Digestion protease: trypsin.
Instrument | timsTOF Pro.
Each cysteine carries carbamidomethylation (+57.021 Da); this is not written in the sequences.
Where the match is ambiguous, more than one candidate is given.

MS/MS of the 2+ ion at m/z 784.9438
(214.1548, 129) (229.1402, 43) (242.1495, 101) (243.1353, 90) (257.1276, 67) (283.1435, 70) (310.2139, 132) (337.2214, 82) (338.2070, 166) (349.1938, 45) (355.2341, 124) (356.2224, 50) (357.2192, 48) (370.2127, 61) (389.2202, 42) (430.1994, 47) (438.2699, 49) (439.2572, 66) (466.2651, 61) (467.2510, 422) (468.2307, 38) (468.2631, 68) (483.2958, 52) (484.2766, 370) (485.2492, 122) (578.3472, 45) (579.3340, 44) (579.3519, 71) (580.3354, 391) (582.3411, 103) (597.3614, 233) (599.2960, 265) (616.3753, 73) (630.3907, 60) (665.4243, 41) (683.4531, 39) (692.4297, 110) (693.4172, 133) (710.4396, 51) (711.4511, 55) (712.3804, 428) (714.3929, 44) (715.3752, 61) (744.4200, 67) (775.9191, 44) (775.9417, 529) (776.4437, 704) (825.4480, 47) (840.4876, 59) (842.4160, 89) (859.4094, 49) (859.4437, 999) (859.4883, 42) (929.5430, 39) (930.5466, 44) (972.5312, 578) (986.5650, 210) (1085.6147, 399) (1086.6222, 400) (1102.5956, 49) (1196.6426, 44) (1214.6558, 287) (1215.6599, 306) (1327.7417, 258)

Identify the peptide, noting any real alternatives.
QIIELIFLNYFR - 99%

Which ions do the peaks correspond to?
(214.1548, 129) [a2] (229.1402, 43) [?] (242.1495, 101) [b2] (243.1353, 90) [int IE] (257.1276, 67) [?] (283.1435, 70) [?] (310.2139, 132) [?] (337.2214, 82) [b3-H2O] (338.2070, 166) [b3-NH3] (349.1938, 45) [?] (355.2341, 124) [b3] (356.2224, 50) [?] (357.2192, 48) [?] (370.2127, 61) [?] (389.2202, 42) [?] (430.1994, 47) [?] (438.2699, 49) [?] (439.2572, 66) [?] (466.2651, 61) [b4-H2O] (467.2510, 422) [b4-NH3] (468.2307, 38) [?] (468.2631, 68) [?] (483.2958, 52) [?] (484.2766, 370) [b4] (485.2492, 122) [y3] (578.3472, 45) [?] (579.3340, 44) [?] (579.3519, 71) [b5-H2O] (580.3354, 391) [b5-NH3] (582.3411, 103) [?] (597.3614, 233) [b5] (599.2960, 265) [y4] (616.3753, 73) [?] (630.3907, 60) [?] (665.4243, 41) [?] (683.4531, 39) [?] (692.4297, 110) [b6-H2O] (693.4172, 133) [b6-NH3] (710.4396, 51) [b6] (711.4511, 55) [?] (712.3804, 428) [y5] (714.3929, 44) [?] (715.3752, 61) [?] (744.4200, 67) [?] (775.9191, 44) [?] (775.9417, 529) [precursor-H2O²⁺] (776.4437, 704) [precursor-H2O²⁺+i] (825.4480, 47) [?] (840.4876, 59) [b7-NH3] (842.4160, 89) [y6-NH3] (859.4094, 49) [?] (859.4437, 999) [y6] (859.4883, 42) [?] (929.5430, 39) [?] (930.5466, 44) [?] (972.5312, 578) [y7] (986.5650, 210) [?] (1085.6147, 399) [y8] (1086.6222, 400) [y8+i] (1102.5956, 49) [?] (1196.6426, 44) [y9-H2O] (1214.6558, 287) [y9] (1215.6599, 306) [y9+i] (1327.7417, 258) [y10]

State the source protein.
NOC3-like protein (B2ZF82), residues 489 to 500 (shared; other genes: 8).

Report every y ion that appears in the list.
y3, y4, y5, y6, y7, y8, y9 and y10.